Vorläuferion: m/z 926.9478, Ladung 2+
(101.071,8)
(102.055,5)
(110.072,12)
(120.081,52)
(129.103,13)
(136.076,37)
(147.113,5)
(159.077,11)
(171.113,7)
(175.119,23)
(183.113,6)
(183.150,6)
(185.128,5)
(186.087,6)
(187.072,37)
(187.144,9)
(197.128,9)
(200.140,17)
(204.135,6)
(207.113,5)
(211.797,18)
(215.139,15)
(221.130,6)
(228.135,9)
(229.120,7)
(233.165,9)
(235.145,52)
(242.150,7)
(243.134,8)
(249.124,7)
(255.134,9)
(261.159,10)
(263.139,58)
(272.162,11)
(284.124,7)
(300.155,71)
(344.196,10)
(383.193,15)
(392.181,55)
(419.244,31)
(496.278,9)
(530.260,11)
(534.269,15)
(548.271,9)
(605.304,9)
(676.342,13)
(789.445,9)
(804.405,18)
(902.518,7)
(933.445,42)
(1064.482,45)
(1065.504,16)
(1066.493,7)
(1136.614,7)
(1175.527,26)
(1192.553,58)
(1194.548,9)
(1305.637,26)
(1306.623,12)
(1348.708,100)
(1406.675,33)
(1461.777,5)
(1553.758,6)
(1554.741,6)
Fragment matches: y1 +R at 175.12 | y3 +ML at 419.24 | y4 +D at 534.27 | y5 +A at 605.30 | y6 +A at 676.34 | y7 +Q at 804.41 | y8 +E at 933.45 | y9 +M at 1064.48 | y10 +Q at 1192.55 | y11 +L at 1305.64 | y12 +T at 1406.68 | y13 +F at 1553.76 | b2 +DA at 187.07 | b3 +L at 300.16 | b5 +FT at 548.27 | y10-NH3 at 1175.53 | b5-H2O at 530.26 | a2 at 159.08 | a3 at 272.16 | int. AL at 185.13 | int. TL-CO at 187.14 | int. TL-H2O at 197.13 | int. TL at 215.14 | int. FT-CO at 221.13 | int. LF-CO at 233.17 | int. LQ at 242.15 | int. FT at 249.12 | int. LF at 261.16 | immonium Q at 101.07 | immonium E at 102.06 | immonium F at 120.08
Peptide: DALFTLQMEQAADMLR (confident)
PTMs: none | Share of listed intensity explained: 53% | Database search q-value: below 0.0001 | Organism: Bacillus subtilis

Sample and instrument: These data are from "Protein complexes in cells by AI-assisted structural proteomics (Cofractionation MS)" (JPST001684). Source species: Bacillus subtilis subsp. subtilis str. 168. B. subtilis 168 cells crosslinked in cell with DSSO or untreated, lysed, native size-exclusion co-fractionation, trypsin digestion, C18 cleanup; label-free LC-MS/MS on Q Exactive HF with Ultimate 3000, 90 min gradient; MaxQuant peak lists. Sample details: strain: 168. Protein digestion was performed with trypsin.